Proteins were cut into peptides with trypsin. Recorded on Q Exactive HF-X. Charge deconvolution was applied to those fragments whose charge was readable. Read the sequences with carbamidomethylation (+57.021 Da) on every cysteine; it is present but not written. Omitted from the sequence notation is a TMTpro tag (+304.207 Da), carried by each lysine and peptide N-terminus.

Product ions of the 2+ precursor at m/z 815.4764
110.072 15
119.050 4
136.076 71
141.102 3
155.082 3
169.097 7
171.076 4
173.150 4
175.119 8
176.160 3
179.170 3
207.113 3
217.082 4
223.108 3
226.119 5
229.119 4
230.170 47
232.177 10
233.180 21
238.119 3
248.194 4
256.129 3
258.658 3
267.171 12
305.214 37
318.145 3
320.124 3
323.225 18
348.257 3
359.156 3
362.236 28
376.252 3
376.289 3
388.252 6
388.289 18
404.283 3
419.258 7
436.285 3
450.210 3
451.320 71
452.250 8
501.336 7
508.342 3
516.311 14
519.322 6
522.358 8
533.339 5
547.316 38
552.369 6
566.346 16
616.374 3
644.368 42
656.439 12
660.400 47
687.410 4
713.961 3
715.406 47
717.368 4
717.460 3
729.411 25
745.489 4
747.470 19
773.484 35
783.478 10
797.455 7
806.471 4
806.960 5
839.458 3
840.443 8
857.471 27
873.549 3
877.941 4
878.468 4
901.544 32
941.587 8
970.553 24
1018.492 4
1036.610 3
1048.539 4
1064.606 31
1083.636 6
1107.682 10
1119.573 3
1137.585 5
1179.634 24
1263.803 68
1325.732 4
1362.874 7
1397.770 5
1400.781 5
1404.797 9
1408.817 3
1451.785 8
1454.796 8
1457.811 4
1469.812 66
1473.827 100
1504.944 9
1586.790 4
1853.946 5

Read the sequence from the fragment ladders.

The precursor has m/z 815.4764 and charge 2+, which gives a neutral mass of 1628.938 Da.

The y ladder begins at 19.018 (water plus a proton) and is read from the C-terminus:
y1 451.320: +432.302 = K(+304.21)
y2 566.346: +115.026 = D
y3 729.411: +163.065 = Y
y4 857.471: +128.060 = Q
y5 970.553: +113.082 = L/I
y6 1083.636: +113.083 = L/I
From the last y ion to the intact peptide (MH+): 546.31 = maybe N + Q, after taking off the terminal +304.21; order not shown

With a proton (1.007) as the starting point, the b ladder from the N-terminus reads:
b1 362.236: +361.229 = G with the terminal +304.21
b2 419.258: +57.022 = G
b3 547.316: +128.058 = Q
b4 660.400: +113.084 = L/I
b5 773.484: +113.084 = L/I
b6 901.544: +128.060 = Q
b7 1064.606: +163.062 = Y
b8 1179.634: +115.028 = D
Whole peptide (MH+, less water) minus the last b ion: 432.30 = K(+304.21)

Answer: the peptide is GGQIIQYDK, with calculated mass 1628.938 Da. The mass differences alone cannot distinguish L from I.

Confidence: 99%
Peak annotations:
m/z 136.076: imm(Y)
m/z 305.214: cleaved tag
m/z 362.236: b1
m/z 419.258: b2
m/z 451.320: y1
m/z 519.322: a3
m/z 547.316: b3
m/z 566.346: y2
m/z 660.400: b4
m/z 729.411: y3
m/z 745.489: a5
m/z 773.484: b5
m/z 806.471: precursor-H2O^2+
m/z 806.960: precursor-NH3^2+
m/z 839.458: y4-H2O
m/z 840.443: y4-NH3
m/z 857.471: y4
m/z 873.549: a6
m/z 901.544: b6
m/z 970.553: y5
m/z 1036.610: a7
m/z 1064.606: b7
m/z 1083.636: y6
m/z 1179.634: b8